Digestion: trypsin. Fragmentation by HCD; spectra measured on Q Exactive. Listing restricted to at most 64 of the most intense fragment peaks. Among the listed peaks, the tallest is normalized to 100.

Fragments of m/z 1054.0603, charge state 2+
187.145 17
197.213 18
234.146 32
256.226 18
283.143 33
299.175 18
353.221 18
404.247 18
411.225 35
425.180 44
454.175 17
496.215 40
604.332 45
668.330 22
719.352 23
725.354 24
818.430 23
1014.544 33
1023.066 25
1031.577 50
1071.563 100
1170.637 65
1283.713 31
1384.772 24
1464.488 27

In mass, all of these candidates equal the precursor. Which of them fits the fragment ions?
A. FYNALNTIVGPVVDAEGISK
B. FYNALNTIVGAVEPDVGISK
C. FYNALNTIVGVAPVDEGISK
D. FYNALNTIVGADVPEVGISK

A, namely FYNALNTIVGPVVDAEGISK.

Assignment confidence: confident
Fragment annotation: 1071.563 y11 | 1170.637 y12 | 604.332 y6 | 425.180 b3 | 496.215 b4 | 411.225 int PVVD | 283.143 a2 | 1014.544 y10 | 234.146 y2 | 1283.713 y13 | 1384.772 y14 | 719.352 y7 | 818.430 y8 | 404.247 y4